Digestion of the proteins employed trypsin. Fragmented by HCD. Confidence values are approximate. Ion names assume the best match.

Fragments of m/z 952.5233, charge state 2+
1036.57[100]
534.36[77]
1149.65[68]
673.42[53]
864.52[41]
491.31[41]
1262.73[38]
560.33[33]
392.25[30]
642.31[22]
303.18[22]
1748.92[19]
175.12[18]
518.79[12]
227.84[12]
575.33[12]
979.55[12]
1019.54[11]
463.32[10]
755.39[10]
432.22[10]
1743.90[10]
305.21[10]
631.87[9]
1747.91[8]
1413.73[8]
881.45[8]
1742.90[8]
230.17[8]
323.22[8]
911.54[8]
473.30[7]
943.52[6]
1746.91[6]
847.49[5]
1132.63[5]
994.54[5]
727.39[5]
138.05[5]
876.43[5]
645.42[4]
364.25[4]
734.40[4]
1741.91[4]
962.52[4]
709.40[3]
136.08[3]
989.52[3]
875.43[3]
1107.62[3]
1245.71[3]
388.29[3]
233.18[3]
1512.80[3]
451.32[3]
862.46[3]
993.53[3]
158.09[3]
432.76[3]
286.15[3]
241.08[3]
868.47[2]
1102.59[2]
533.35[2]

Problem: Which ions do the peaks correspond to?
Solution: y1 175.12, y2 303.18, y3 432.22, y4 864.52, y5 979.55, y6 1036.57, y6++ 518.79, y7 1149.65, y7++ 575.33, y8 1262.73, y8++ 631.87, y9 1413.73, y10 1512.80, b1 392.25, b2 491.31, b3 642.31, b4 755.39, b5 868.47, y1-NH3 158.09, y2-NH3 286.15, y4-NH3 847.49, y5-NH3 962.52, y6-NH3 1019.54, y7-NH3 1132.63, y8-NH3 1245.71, b2-H2O 473.30, a1 364.25, a2 463.32, a4 727.39, precursor-H2O++ 943.52, internal-GDK(tmtpro)E 734.40, whole tag 305.21

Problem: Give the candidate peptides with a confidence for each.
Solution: (tmtpro)-SVC(triox)LIGDK(tmtpro)EQR (good)

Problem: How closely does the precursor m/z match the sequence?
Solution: That is an error of -0.5 ppm, since the calculated m/z is 952.5238.